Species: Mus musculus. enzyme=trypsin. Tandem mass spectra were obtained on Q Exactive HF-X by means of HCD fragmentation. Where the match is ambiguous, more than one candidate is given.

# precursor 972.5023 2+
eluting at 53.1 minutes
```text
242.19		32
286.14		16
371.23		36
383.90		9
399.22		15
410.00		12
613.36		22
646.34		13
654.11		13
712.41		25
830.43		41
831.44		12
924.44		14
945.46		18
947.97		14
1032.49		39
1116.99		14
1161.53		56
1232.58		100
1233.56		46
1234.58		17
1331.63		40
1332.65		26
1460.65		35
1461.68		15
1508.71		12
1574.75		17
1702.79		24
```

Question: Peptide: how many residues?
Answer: 17 residues.

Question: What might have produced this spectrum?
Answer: LKELEVAESDGQVELER
Estimated probability: 0.99
Alternatives: n/a

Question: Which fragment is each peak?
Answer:
242.19,b2
371.23,b3
613.36,b5
712.41,b6
830.43,y7
945.46,y8
1032.49,y9
1161.53,y10
1232.58,y11
1331.63,y12
1702.79,y15

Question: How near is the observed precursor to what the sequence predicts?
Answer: The m/z calculates to 972.4997, so the error is +2.7 ppm.

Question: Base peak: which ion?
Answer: What appears at m/z 1232.58 is y11, namely the last 11 residues (AESDGQVELER), charge 1+.

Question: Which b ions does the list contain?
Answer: b2, b3, b5 and b6.